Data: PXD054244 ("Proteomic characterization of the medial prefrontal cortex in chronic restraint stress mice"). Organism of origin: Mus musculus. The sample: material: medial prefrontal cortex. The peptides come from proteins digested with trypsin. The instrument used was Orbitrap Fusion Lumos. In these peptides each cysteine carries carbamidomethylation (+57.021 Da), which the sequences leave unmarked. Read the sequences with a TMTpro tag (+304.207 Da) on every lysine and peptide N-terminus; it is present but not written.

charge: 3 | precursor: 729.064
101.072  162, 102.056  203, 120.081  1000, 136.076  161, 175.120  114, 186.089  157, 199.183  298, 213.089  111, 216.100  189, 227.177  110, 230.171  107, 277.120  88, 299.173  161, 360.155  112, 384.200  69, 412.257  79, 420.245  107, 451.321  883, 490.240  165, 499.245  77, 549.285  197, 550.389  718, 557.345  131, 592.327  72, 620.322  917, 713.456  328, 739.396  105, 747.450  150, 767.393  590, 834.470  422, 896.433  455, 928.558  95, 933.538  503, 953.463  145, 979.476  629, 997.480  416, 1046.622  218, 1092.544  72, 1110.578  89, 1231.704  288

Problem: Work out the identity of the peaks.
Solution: 451.321 y1 +K, 550.389 y2 +V, 713.456 y3 +Y, 420.245 b1 +D, 549.285 b2 +E, 620.322 b3 +A, 767.393 b4 +F, 896.433 b5 +E, 997.480 b6 +T, 1110.578 b7 +I, 979.476 b6-H2O, 592.327 a3, 739.396 a4, 216.100 int(SQ), 277.120 int(FE), 101.072 Imm-Q, 102.056 Imm-E, 120.081 Imm-F, 136.076 Imm-Y

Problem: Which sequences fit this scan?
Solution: DEAFETIFSQYVK - firm

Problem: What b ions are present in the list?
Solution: b1, b2, b3, b4, b5, b6 and b7.

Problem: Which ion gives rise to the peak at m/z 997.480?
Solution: m/z 997.480 is identified as b6, representing the first 6 residues (DEAFET), charge 1+.

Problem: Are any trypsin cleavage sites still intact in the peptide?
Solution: Zero.

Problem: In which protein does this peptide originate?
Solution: GRAM domain-containing protein 4 (Gramd4, Q8CB44), residues 610 to 622.